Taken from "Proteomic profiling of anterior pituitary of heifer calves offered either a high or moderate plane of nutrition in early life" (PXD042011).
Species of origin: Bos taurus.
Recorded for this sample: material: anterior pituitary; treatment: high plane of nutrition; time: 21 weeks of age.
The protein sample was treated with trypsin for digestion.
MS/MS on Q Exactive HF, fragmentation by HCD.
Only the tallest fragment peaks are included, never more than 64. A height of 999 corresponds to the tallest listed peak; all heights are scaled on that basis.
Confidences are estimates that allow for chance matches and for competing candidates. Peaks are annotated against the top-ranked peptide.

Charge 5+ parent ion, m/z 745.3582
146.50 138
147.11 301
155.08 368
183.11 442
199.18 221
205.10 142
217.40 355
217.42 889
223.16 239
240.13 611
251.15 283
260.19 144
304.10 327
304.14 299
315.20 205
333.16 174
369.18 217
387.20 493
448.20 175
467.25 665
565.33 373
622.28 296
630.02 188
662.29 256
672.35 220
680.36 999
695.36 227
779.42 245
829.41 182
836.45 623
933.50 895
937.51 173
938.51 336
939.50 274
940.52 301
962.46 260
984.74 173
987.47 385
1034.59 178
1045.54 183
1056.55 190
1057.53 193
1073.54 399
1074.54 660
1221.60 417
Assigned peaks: 680.36 y6, 933.50 y9, 467.25 y9++, 836.45 y8, 1221.60 y12-NH3, 565.33 y5, 147.11 y1, 622.28 b10++, 662.29 b5, 779.42 y7, 448.20 b3, 260.19 y2
Peptide call: YFHDVPFEAHFASELPDFHVVSSMPGVDGFTLK, probability 0.90
PTMs: none; Molecular formula: C175H244N40O49S; Precursor mass error: -0.1 ppm; Share of listed intensity explained: 35%; Backbone bonds with an ion: 10 of 32; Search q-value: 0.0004; Species: Bos taurus; Neutral mass: 3721.755 Da